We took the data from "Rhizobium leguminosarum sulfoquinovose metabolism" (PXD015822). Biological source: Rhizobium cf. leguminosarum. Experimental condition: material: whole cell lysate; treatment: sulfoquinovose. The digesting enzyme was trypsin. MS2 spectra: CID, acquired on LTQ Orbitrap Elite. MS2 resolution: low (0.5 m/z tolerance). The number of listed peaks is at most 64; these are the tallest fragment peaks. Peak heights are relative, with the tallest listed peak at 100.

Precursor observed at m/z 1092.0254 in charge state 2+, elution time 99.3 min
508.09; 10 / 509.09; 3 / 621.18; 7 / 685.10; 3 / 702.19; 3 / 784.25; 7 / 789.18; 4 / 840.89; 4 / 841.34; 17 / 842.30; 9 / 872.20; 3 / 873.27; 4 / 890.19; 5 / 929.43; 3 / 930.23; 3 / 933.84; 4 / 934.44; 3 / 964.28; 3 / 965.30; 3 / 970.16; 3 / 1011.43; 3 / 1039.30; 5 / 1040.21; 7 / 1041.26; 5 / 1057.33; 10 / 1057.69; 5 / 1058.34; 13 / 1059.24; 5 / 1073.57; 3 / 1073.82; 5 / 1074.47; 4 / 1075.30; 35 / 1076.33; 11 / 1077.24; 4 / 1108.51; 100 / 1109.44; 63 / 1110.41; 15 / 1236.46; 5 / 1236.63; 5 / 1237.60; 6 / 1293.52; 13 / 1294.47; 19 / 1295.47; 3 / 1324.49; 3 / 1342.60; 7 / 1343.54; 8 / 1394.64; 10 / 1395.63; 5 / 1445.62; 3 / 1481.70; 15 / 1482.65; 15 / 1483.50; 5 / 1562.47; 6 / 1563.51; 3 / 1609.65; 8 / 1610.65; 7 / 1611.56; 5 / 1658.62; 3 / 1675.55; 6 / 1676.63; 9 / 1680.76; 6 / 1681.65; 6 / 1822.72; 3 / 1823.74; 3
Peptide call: MNAWAQSTGQPGLGYIFWR, probability 0.99
Formula: C101H143N27O26S; Precursor mass error: -2.6 ppm; Share of listed intensity explained: 78%; Bonds covered: 14 of 18; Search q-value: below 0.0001; Observed mass: 2182.036 Da; Order not fixed by the main ion series: M1-A3, G12-L13, W18-R19
Identified fragments: {"508.09": "y3", "509.09": "y3 isotope", "621.18": "y4", "685.10": "b6-NH3", "702.19": "b6", "784.25": "y5", "789.18": "b7", "840.89": "y15^2", "841.34": "y6", "842.30": "y6 isotope", "872.20": "b8-H2O", "873.27": "b8-NH3", "890.19": "b8", "933.84": "y16^2", "1011.43": "y8", "1057.33": "b10-H2O", "1058.34": "b10-NH3", "1059.24": "b10-NH3 isotope", "1075.30": "b10", "1076.33": "b10 isotope", "1108.51": "y9", "1109.44": "y9 isotope", "1236.46": "y10", "1293.52": "y11", "1324.49": "b13-H2O", "1342.60": "b13", "1343.54": "b13 isotope", "1394.64": "y12", "1395.63": "y12 isotope", "1481.70": "y13", "1482.65": "y13 isotope", "1562.47": "b15", "1563.51": "b15 isotope", "1609.65": "y14", "1610.65": "y14 isotope", "1658.62": "b16-NH3", "1675.55": "b16", "1680.76": "y15", "1681.65": "y15 isotope", "1822.72": "b17", "1823.74": "b17 isotope"}